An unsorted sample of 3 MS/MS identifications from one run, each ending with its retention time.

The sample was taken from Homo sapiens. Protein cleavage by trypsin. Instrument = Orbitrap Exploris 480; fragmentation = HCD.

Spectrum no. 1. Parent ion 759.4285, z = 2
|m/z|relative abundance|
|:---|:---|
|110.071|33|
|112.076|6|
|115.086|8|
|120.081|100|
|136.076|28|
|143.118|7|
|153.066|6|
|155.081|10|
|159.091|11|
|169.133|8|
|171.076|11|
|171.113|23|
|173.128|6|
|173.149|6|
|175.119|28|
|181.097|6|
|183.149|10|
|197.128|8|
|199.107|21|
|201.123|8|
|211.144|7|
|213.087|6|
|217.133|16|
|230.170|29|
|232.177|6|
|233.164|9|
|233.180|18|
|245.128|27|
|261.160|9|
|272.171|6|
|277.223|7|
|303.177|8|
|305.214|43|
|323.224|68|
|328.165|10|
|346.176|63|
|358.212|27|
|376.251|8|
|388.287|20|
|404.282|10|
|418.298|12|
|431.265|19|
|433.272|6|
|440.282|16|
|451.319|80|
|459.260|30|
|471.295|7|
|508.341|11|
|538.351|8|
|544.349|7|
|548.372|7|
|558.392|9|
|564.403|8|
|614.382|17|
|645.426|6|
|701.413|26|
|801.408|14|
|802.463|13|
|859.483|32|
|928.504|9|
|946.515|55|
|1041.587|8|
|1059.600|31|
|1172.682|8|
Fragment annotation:
- y1 +K(tmtpro), 451.319
- y2 +Y, 614.382
- y3 +S, 701.413
- y4 +T, 802.463
- y5 +G, 859.483
- y6 +S, 946.515
- y7 +L, 1059.600
- y8 +L, 1172.682
- b2 +TP, 199.107
- b3 +F, 346.176
- b4 +L, 459.260
- y6-H2O, 928.504
- y7-H2O, 1041.587
- b2-H2O, 181.097
- b3-H2O, 328.165
- a2, 171.113
- a4, 431.265
- int. LS-CO, 173.128
- int. LS, 201.123
- int. PF-CO, 217.133
- int. FL-CO, 233.164
- int. PF, 245.128
- int. FL, 261.160
- int. PFL, 358.212
- int. PFLL, 471.295
- immonium F, 120.081
- immonium Y, 136.076
- whole tag, 305.214
Sequences that fit:
1. TPFLLSGTSYK(tmtpro) (confident, 99%)
Eluted at 78.2 min

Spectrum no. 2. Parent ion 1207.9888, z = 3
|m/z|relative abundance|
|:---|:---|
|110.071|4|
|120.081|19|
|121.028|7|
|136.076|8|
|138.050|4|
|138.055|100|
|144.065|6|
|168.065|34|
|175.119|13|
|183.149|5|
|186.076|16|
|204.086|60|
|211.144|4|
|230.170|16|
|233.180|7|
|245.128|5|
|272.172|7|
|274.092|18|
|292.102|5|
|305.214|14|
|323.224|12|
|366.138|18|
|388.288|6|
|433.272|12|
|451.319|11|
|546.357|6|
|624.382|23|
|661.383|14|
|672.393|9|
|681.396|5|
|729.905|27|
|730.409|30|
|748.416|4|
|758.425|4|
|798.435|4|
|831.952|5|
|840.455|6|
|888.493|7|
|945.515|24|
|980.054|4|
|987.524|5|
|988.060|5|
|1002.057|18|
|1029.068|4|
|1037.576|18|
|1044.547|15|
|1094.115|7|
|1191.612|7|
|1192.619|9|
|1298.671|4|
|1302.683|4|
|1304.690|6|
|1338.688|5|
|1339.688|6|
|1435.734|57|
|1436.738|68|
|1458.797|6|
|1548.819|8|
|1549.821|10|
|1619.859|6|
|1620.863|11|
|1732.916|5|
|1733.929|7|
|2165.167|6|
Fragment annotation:
- y1 +R, 175.119
- y2 +P, 272.172
- y6, 624.382
- y8 +SE, 840.455
- y9 +F, 987.524
- y10 +G, 1044.547
- y11 +F, 1191.612
- y12 +F, 1338.688
- y13 +P, 1435.734
- y14 +L, 1548.819
- y15 +A, 1619.859
- b1 +(tmtpro)-Q, 433.272
- b2 +L, 546.357
- b3 +D, 661.383
- b4 +S, 748.416
- b6++ +YK(tmtpro), 672.393
- b7 +N(deam), 1458.797
- b7++, 729.905
- b9++ +GF, 831.952
- b10++ +L, 888.493
- b11++ +N, 945.515
- b12++ +L, 1002.057
- b13++ +A, 1037.576
- b14++ +L, 1094.115
- b4-H2O, 730.409
- b13-NH3++, 1029.068
- int. LP-CO, 183.149
- int. LP, 211.144
- int. PF, 245.128
- int. DSYK(tmtpro), 798.435
- immonium F, 120.081
- immonium Y, 136.076
- whole tag, 305.214
- y11 13C, 1192.619
- y12 13C, 1339.688
- y13 13C, 1436.738
- y14 13C, 1549.821
- y15 13C, 1620.863
Sequences that fit:
1. (tmtpro)-QLDSYK(tmtpro)N(deam)GFLNLALPFFGFSEPLAAPR (confident, 99%)
Eluted at 105.6 min

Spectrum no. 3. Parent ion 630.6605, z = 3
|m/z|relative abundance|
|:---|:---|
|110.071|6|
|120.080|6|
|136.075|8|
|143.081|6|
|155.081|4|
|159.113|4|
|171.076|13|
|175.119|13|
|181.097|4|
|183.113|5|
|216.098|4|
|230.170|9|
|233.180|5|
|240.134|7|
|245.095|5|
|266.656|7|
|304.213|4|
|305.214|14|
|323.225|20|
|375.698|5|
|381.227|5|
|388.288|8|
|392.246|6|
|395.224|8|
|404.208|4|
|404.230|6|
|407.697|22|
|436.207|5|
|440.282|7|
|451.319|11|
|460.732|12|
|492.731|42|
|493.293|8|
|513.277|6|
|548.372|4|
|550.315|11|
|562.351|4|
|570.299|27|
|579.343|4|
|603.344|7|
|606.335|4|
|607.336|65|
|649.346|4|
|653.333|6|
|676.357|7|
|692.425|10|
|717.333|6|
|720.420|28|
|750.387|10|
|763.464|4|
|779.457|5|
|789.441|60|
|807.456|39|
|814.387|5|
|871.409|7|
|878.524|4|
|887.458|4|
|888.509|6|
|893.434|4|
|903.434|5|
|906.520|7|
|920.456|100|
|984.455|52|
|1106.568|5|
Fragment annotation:
- y1 +R, 175.119
- y5, 513.277
- y6 +G, 570.299
- y7 +M(ox), 717.333
- y8 +P, 814.387
- y8++, 407.697
- y9 +G, 871.409
- y9++, 436.207
- y10 +P(ox), 984.455
- y10++, 492.731
- b1 +(tmtpro)-S, 392.246
- b2 +T, 493.293
- b3 +G, 550.315
- b4 +G, 607.336
- b5 +I, 720.420
- b6 +S, 807.456
- b7 +V, 906.520
- y7-CH4SO, 653.333
- y8-CH4SO, 750.387
- y8-CH4SO++, 375.698
- y9-CH4SO++, 404.208
- y10-CH4SO, 920.456
- y10-CH4SO++, 460.732
- b6-H2O, 789.441
- b7-H2O, 888.509
- a4, 579.343
- a5, 692.425
- a6, 779.457
- a7, 878.524
- int. P(ox)G-CO, 143.081
- int. GP, 155.081
- int. P(ox)G, 171.076
- int. TGG, 216.098
- int. PM(ox), 245.095
- whole tag, 305.214
Sequences that fit:
1. (tmtpro)-STGGISVP(ox)GPM(ox)GPSGPR (probable, 90%)
Eluted at 51.5 min